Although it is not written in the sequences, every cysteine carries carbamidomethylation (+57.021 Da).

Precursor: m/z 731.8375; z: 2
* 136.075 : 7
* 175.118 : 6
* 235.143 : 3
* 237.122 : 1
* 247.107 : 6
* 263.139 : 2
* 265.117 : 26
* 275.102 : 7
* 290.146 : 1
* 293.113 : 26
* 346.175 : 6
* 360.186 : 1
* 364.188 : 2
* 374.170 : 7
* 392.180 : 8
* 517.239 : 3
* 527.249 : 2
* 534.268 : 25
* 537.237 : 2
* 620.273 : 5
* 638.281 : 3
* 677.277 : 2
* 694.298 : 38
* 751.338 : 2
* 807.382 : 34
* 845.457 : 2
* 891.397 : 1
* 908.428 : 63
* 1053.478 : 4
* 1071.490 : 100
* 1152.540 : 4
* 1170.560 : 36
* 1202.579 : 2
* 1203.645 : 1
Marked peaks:
m/z 175.118: y1 +R
m/z 290.146: y2 +D
m/z 534.268: y4 +PF
m/z 694.298: y5 +C
m/z 807.382: y6 +L
m/z 908.428: y7 +T
m/z 1071.490: y8 +Y
m/z 1170.560: y9 +V
m/z 293.113: b2 +EY
m/z 392.180: b3 +V
m/z 517.239: y4-NH3
m/z 677.277: y5-NH3
m/z 891.397: y7-NH3
m/z 1053.478: y8-H2O
m/z 527.249: y8-H2O(2+)
m/z 1152.540: y9-H2O
m/z 275.102: b2-H2O
m/z 374.170: b3-H2O
m/z 537.237: b4-H2O
m/z 638.281: b5-H2O
m/z 265.117: a2
m/z 364.188: a3
m/z 235.143: int YV-CO
m/z 263.139: int YV
m/z 136.075: imm. Y
Peptide call: EYVYTLCPFDR [99%]
PTMs: only the fixed ones; Elemental formula: C67H95N15O20S; Monoisotopic mass: 1461.6599 Da; Precursor error: +0.4 ppm; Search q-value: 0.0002; From protein: Glucosidase 2 subunit beta (GCS2beta, Q9VJD1); Protein positions: 443-453; Order not shown by the fragments: E1-Y2, P8-F9

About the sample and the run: The sample is from Drosophila melanogaster. Affinity purification coupled to mass spectrometry was used to identify proteins associated with four Polycomb Response Element DNA-binding factors (Combgap, Psq, Zeste and Adf1) in Drosophila. Nuclear extracts from S2 cells were immunoprecipitated with polyclonal antibodies against each factor or with non-immune rabbit IgG as a control, each in triplicate. Experimental condition: strain: S2 cells; material: nuclear extract; extract: immunoprecipitation eluate. Protease: trypsin. The instrument used was Orbitrap Fusion Lumos.